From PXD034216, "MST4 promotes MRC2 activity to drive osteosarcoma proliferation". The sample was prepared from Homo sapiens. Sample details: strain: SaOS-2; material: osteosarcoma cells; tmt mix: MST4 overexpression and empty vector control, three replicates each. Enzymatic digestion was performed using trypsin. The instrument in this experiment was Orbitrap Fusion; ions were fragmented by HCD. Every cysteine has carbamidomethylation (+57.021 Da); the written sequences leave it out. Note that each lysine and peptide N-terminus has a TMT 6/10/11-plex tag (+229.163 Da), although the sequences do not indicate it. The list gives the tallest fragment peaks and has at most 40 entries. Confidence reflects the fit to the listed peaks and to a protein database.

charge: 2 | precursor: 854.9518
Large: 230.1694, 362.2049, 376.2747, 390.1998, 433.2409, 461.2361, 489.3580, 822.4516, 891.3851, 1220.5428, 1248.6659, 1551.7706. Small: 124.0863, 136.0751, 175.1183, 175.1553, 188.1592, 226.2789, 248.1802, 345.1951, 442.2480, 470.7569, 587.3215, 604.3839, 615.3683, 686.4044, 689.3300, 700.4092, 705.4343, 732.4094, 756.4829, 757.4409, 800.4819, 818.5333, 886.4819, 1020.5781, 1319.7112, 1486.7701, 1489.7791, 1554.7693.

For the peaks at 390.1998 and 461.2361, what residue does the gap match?
Gap of 71.0363 observed, consistent with residue mass 71.0371 for alanine (A).

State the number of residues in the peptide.
The peptide is 11 residues long.

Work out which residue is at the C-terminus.
K (lysine).

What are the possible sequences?
CAPMSDLTDLK [secure, 99%]

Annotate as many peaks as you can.
376.2747 = y1 | 489.3580 = y2 | 604.3839 = y3 | 705.4343 = y4 | 1020.5781 = y7 | 1248.6659 = y9 | 1319.7112 = y10 | 390.1998 = b1 | 461.2361 = b2 | 689.3300 = b4 | 891.3851 = b6 | 1220.5428 = b9 | 362.2049 = a1 | 433.2409 = a2 | 230.1694 = whole tag

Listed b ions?
b1, b2, b4, b6 and b9.